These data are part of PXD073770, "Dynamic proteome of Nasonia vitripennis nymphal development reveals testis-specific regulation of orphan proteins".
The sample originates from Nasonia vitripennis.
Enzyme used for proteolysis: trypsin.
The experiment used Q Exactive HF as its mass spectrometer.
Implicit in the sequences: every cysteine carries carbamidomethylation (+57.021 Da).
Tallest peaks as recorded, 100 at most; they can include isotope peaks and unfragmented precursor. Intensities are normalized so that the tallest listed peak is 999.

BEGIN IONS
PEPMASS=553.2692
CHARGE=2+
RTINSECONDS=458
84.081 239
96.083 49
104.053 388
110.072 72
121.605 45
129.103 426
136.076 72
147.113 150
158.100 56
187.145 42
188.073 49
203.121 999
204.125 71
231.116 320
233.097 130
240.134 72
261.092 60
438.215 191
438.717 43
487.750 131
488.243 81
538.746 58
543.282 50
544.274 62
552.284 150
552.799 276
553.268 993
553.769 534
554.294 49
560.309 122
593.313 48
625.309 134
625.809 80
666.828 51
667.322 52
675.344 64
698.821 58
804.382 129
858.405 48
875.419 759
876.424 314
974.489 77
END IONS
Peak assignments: 147.113 (y1 +K), 560.309 (y4 +RQE), 675.344 (y5 +D), 804.382 (y6 +E), 875.419 (y7 +A), 438.215 (y7++), 974.489 (y8 +V), 487.750 (y8++), 231.116 (b2 +MV), 129.103 (y1-H2O), 543.282 (y4-NH3), 858.405 (y7-NH3), 203.121 (a2), 553.268 (precursor++), 84.081 (imm. K-NH3), 104.053 (imm. M), 204.125 (a2 13C), 438.717 (y7++ 13C), 553.769 (precursor++ 13C), 876.424 (y7 13C)
First choice: MVAEDRQEK
Chance of being right: 99%
Elemental formula: C44H76N14O17S | Error: +0.4 ppm | Bonds covered: 6 of 8 | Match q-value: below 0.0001 | Neutral mass: 1104.524 Da | Stretches of unproven order: R6-E8